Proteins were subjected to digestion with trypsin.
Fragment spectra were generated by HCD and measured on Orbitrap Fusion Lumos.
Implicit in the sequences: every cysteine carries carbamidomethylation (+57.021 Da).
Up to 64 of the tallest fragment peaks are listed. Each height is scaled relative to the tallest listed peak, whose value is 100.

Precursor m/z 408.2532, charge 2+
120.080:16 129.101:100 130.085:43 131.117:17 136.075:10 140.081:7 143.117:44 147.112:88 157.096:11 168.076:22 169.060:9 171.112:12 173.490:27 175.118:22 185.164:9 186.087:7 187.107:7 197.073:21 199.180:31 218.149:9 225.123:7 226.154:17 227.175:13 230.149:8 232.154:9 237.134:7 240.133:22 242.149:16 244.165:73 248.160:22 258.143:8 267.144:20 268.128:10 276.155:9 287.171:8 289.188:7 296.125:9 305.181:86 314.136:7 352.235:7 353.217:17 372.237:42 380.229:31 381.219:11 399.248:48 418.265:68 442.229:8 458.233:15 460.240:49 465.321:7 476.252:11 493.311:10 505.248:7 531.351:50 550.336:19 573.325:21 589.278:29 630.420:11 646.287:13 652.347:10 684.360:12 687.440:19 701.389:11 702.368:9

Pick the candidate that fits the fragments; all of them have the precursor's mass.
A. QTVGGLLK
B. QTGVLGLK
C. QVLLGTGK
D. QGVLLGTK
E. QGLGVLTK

Answer: D
Ion types: b and y; matched: 3 for A, 2 for B, 3 for C, 8 for D and 5 for E.

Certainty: near certain, 99%
Peak annotations:
129.101	y1-H2O+
147.112	y1+
305.181	y3+
418.265	y4+
531.351	y5+
399.248	precursor-H2O++
143.117	internal-LG-CO
130.085	y1-NH3+
380.229	b4-H2O+
199.180	internal-LL-CO
168.076	b2-H2O+
248.160	y2+
267.144	b3-H2O+
687.440	y7+
550.336	b6-H2O+
227.175	internal-LL
171.112	internal-LG
157.096	internal-GV
630.420	y6+
268.128	b3-NH3+
493.311	b5-H2O+
169.060	b2-NH3+
230.149	y2-H2O+
287.171	y3-H2O+
186.087	b2+